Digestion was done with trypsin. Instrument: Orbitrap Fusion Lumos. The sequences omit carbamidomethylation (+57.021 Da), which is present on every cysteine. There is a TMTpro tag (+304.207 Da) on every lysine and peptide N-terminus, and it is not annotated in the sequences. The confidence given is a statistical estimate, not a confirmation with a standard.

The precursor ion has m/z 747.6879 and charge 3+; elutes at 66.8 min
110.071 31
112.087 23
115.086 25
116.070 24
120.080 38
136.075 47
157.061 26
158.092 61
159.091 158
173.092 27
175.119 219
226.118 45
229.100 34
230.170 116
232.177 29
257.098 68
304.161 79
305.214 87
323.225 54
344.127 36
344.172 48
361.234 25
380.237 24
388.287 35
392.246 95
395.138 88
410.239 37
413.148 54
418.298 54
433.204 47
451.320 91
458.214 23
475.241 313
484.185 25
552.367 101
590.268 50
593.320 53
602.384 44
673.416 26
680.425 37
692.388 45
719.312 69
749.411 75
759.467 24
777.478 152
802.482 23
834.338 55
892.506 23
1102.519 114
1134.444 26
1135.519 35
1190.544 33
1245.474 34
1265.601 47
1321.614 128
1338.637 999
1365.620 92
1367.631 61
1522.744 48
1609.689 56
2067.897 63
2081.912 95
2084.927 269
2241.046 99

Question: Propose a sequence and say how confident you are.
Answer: IFREEQNGEDEDGGWR (prob. 0.99)

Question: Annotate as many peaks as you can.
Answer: 112.087 (imm(R-NH3)), 120.080 (imm(F)), 158.092 (y(1)-NH3), 159.091 (imm(W)), 175.119 (y(1)), 305.214 (cleaved tag), 344.172 (y(2)-NH3), 361.234 (b(3)²⁺), 418.298 (b(1)), 458.214 (y(4)-NH3), 475.241 (y(4)), 590.268 (y(5)), 719.312 (y(6)), 834.338 (y(7)), 1134.444 (y(10)), 1245.474 (y(11)-NH3), 1522.744 (b(10)), 2241.046 (parent)
Looks chimeric with: SPLAQMEEER, charge 2, m/z 747.38; its peaks: 304.161 (y(2)), 433.204 (y(3)), 602.384 (b(3)), 673.416 (b(4)), 1102.519 (y(9))